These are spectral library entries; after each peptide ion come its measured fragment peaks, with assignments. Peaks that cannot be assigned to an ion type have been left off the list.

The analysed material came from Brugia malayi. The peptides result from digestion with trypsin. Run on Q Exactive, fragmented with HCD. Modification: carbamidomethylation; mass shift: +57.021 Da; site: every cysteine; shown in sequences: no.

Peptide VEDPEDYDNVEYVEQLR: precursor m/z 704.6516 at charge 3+
    (101.071, 13) immonium Q
    (102.055, 28) immonium E
    (136.075, 100) immonium Y
    (158.092, 18) y1-NH3
    (175.118, 58) y1
    (199.107, 15) PE-CO internal
    (201.122, 26) a2
    (227.102, 22) PE internal
    (229.117, 24) b2
    (251.101, 13) DY-CO internal
    (279.096, 12) DY internal
    (342.128, 43) EDP internal
    (344.144, 15) b3
    (416.259, 23) y3
    (457.153, 18) DPED internal
    (545.301, 54) y4
    (620.215, 18) PEDYD internal
    (644.369, 44) y5
    (807.431, 62) y6
    (936.474, 60) y7
    (1077.396, 18) b9
Estimated confidence: 0.99